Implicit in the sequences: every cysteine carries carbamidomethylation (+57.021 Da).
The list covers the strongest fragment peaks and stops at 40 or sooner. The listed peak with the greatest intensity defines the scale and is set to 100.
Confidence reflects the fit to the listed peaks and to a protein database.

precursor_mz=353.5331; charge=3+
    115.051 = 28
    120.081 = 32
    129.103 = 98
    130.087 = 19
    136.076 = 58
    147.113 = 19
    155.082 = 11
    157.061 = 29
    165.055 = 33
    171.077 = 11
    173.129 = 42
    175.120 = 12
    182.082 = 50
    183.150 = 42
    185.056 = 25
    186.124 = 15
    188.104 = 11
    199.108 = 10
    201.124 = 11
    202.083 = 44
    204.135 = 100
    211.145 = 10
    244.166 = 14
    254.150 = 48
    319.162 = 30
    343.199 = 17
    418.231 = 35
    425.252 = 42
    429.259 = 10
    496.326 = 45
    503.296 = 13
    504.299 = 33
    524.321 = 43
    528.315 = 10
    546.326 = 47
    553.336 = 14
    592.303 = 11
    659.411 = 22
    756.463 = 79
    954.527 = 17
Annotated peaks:
y1-H2O: 129.103
y1-NH3: 130.087
y1: 147.113
b2-NH3: 185.056
y2-H2O: 186.124
b2: 202.083
y2: 204.135
y3: 319.162
internal KVD: 343.199
y4: 418.231
y8++: 429.259
y5-H2O: 528.315
y5: 546.326
internal PIKVD: 553.336
y6: 659.411
y7: 756.463
y9-NH3: 954.527
Candidate: SNTPIKVDGK
Conf.: confident
Chemical formula: C45H79N13O16 | Matched intensity: 48% | Bonds covered: 8 of 9 | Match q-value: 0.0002 | Measured neutral mass: 1057.577 Da

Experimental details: Biological source: Mus musculus. The enzyme used for digestion was trypsin. Source instrument: Q Exactive HF. Fragment peaks have been charge-reduced to 1+ wherever their charge could be determined.